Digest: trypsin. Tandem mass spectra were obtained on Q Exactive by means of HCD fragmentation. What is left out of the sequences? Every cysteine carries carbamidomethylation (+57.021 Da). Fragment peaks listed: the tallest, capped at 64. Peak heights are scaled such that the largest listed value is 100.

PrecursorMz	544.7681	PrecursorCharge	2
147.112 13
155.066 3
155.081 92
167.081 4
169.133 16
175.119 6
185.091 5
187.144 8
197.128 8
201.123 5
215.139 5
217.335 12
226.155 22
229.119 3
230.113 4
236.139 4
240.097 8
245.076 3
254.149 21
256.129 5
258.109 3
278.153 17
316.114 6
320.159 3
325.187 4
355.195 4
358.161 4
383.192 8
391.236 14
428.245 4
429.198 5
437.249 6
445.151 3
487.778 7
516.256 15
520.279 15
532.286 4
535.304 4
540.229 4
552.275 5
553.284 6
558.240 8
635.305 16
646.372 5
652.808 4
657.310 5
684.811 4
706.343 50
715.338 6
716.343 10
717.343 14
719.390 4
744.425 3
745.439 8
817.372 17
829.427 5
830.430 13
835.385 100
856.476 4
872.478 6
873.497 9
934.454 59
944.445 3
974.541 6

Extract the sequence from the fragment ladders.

Neutral precursor mass: 1087.522 Da, from m/z 544.7681 at charge 2+.

Reading the y ions from the C-terminus, with water plus a proton (19.018) as the start:
y1 147.112: +128.094 = K
y2 278.153: +131.041 = M
y3 391.236: +113.083 = L/I
y4 520.279: +129.043 = E
y5 635.305: +115.026 = D
y6 706.343: +71.038 = A
y7 835.385: +129.042 = E
y8 934.454: +99.069 = V
Last y ion to whole peptide (MH+): 154.07 = a gap that may be G + P (this step gives no order)

Beginning at a proton (1.007), read the b ions from the N-terminus:
b2 155.081: +154.074 = a gap that may be G + P (this step gives no order)
b3 254.149: +99.068 = V
b4 383.192: +129.043 = E

Combined: {154.074}VEADELMK. These steps give only the mass of each gap. I and L are not distinguished.

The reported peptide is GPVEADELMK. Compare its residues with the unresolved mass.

Gap 154.074 -> GP (154.074)
Peptide mass: 1087.522 Da (calculated).

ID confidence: 99%
Interpreted peaks: 147.112 y(1) +K, 278.153 y(2) +M, 391.236 y(3) +L, 520.279 y(4) +E, 635.305 y(5) +D, 706.343 y(6) +A, 835.385 y(7) +E, 934.454 y(8) +V, 516.256 y(9)²⁺ +P, 155.081 b(2) +GP, 254.149 b(3) +V, 383.192 b(4) +E, 817.372 y(7)-H2O, 236.139 b(3)-H2O, 226.155 a(3), 355.195 a(4), 169.133 internal-PV-CO, 197.128 internal-PV, 201.123 internal-VE-CO, 229.119 internal-VE, 245.076 internal-DE, 316.114 internal-EAD, 358.161 internal-DEL, 429.198 internal-ADEL